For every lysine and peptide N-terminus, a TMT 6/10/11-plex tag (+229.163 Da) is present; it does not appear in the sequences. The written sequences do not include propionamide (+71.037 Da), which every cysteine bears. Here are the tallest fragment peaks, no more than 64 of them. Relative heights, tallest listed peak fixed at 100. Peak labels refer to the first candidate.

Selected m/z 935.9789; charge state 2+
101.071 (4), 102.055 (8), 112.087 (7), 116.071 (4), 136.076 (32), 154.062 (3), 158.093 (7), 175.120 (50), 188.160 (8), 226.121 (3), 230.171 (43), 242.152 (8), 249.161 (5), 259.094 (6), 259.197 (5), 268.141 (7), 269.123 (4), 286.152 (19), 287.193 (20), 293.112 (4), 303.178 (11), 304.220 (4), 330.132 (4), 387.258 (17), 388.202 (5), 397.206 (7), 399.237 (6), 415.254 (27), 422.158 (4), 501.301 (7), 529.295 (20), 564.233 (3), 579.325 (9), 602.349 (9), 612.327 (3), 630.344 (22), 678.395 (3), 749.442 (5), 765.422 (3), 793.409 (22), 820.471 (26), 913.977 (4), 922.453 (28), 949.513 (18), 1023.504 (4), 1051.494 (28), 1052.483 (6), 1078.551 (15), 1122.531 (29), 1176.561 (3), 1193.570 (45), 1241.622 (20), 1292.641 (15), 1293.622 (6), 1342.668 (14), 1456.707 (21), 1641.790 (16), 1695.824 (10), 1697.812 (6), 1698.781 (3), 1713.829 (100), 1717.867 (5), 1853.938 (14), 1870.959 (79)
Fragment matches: 101.071 Q immonium | 102.055 E immonium | 112.087 R-NH3 immonium | 136.076 Y immonium | 158.093 y1-NH3 | 175.120 y1 | 230.171 cleaved tag | 242.152 internal-IQ | 259.094 internal-EE | 259.197 a1 | 286.152 y2-NH3 | 287.193 b1 | 293.112 internal-YE | 303.178 y2 | 330.132 internal-EEA | 387.258 a2 | 399.237 y3-NH3 | 415.254 b2 | 422.158 internal-YEE | 501.301 a3 | 529.295 b3 | 579.325 y4 | 602.349 a4 | 612.327 b4-H2O | 630.344 b4 | 678.395 y5 | 793.409 b5 | 820.471 y7 | 922.453 b6 | 949.513 y8 | 1023.504 a7 | 1051.494 b7 | 1078.551 y9 | 1122.531 b8 | 1193.570 b9 | 1241.622 y10 | 1292.641 b10 | 1342.668 y11 | 1456.707 y12 | 1870.959 precursor
Match: GQNTYEEAAVYIQR [firm]
Mods: only the fixed ones | Chemical formula: C79[13C]4H128N21[15N]O27 | Calculated monoisotopic mass: 1869.9424 Da | Precursor error: +0.5 ppm | Explained intensity: 75% | Bond coverage: 12 of 13 | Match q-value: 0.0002

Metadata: organism=Mus musculus. The study asks how loss of fatty acid 2-hydroxylase (FA2H), the cause of spastic paraplegia 35, changes the protein make-up of central nervous system myelin. Brain myelin from wild-type and FA2H knockout mice aged 6, 13 and 17 months was compared by TMT-labelled quantitative proteomics. For digestion, trypsin was used. Which instrument? LTQ Orbitrap Velos. Fragment peaks have been charge-reduced to 1+ wherever their charge could be determined.